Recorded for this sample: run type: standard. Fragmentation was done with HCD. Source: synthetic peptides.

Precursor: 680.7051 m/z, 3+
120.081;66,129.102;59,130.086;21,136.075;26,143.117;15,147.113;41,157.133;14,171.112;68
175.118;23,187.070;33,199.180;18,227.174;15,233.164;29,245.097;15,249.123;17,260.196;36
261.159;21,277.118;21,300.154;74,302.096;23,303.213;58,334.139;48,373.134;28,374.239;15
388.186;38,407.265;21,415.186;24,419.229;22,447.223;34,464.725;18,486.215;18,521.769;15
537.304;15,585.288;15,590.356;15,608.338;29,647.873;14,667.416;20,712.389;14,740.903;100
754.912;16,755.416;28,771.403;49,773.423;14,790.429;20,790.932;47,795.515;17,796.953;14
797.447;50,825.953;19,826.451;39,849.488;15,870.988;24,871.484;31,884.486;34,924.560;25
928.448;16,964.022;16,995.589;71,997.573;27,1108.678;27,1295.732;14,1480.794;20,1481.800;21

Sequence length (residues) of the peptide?
The peptide is 18 residues long.

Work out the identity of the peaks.
740.903 y13(2+)
300.154 b3
995.589 y8
171.112 b2
120.081 imm(F)
129.102 y1-H2O
797.447 y14(2+)
334.139 int(GEF)
147.113 y1
260.196 y2
447.223 b4
187.070 int(GE)
871.484 y15(2+)+i
233.164 int(FL-CO)
373.134 int(GEDA)
1108.678 y9
924.560 y7
870.988 y15(2+)
302.096 int(GED)
419.229 a4
277.118 int(EF)
261.159 int(FL)
1481.800 y13+i
130.086 y1-NH3
407.265 y3
1480.794 y13
667.416 y5
795.515 y6
249.123 int(EF-CO)
964.022 y17(2+)
143.117 a2
590.356 y10(2+)
647.873 y11(2+)
712.389 y12(2+)

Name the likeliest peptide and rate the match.
LGEFLGEDAIAEKFLFLK (99%)

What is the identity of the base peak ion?
It is y13(2+) at m/z 740.903: the last 13 residues (GEDAIAEKFLFLK), charge 2+.

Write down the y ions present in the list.
y1, y2, y3, y5, y6, y7, y8, y9, y10, y11, y12, y13, y14, y15 and y17.

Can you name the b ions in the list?
b2, b3 and b4.

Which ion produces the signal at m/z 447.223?
The peak at m/z 447.223 is assigned to b4, which represents the first 4 residues (LGEF), charge 1+.